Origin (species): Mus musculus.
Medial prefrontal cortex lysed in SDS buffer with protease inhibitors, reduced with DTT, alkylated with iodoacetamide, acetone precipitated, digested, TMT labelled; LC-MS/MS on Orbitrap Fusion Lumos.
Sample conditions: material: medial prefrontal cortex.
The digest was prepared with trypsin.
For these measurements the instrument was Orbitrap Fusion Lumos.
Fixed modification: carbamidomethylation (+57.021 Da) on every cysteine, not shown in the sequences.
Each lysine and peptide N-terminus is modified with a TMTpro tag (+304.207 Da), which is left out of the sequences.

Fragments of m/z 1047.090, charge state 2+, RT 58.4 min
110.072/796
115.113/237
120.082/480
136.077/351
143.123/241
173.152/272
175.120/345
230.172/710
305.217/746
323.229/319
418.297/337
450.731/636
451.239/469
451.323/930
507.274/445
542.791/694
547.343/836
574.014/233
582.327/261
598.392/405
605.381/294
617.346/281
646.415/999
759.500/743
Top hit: LEVIIEESYDFK
Certainty: near certain
Close rivals: none close
Modifications: only the fixed ones
Matched intensity: 48%
Backbone bonds with an ion: 6 of 11
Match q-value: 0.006
Stretches of unproven order: I5-D10
Ion assignments:
ion	m/z
imm. F	120.082
imm. Y	136.077
tag ion	305.217
b1	418.297
y1	451.323
b2	547.343
y2	598.392
b3	646.415
b4	759.500